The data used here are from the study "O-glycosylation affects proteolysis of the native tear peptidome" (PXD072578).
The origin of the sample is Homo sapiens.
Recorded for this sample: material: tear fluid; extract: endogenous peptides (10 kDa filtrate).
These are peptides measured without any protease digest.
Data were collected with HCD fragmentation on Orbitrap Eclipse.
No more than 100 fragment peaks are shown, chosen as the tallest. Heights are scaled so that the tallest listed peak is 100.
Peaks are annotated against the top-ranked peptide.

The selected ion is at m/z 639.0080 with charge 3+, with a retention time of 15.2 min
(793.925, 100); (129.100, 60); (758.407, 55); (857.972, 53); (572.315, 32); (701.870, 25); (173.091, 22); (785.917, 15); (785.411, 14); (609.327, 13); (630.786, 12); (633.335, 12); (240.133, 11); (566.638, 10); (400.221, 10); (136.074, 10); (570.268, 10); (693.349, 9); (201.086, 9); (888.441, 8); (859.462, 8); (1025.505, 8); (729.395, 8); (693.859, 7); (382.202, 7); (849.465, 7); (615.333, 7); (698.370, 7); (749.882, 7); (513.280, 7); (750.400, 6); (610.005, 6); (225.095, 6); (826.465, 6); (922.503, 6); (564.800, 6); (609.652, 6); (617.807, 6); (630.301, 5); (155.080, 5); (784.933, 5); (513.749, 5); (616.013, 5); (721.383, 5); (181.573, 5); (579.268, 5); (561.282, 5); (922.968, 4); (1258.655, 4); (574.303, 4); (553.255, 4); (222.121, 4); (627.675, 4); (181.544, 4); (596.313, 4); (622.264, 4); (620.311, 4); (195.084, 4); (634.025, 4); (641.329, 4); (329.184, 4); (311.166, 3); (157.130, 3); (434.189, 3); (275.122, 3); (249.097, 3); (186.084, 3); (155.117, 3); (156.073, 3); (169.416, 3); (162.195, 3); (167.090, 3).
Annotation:
  570.268 y4
  698.370 y5
  826.465 y6
  701.870 y10++
  758.407 y11++
  793.925 y12++
  857.972 y13++
  572.315 y13+++
  922.503 y14++
  615.333 y14+++
  201.086 b2
  329.184 b3
  400.221 b4
  609.327 b10++
  564.800 y8-NH3++
  693.349 y10-NH3++
  749.882 y11-NH3++
  784.933 y12-H2O++
  785.411 y12-NH3++
  849.465 y13-NH3++
  311.166 b3-H2O
  382.202 b4-H2O
  173.091 a2
  633.335 parent-NH3+++
  136.074 immonium Y
  785.917 y12-NH3++ iso1
What it could be: {"AEKALQEYRKKHREE": "very strong, 99%"}
PTMs: none
Elemental formula: C82H135N27O26
Precursor mass error: -2.6 ppm
Intensity explained: 61%
Backbone bonds with an ion: 8 of 14
Protein match: Clusterin (CLU, P10909)
Location: 435-449
Neutral mass: 1914.002 Da
Stretches of unproven order: Q6-R9, H12-E15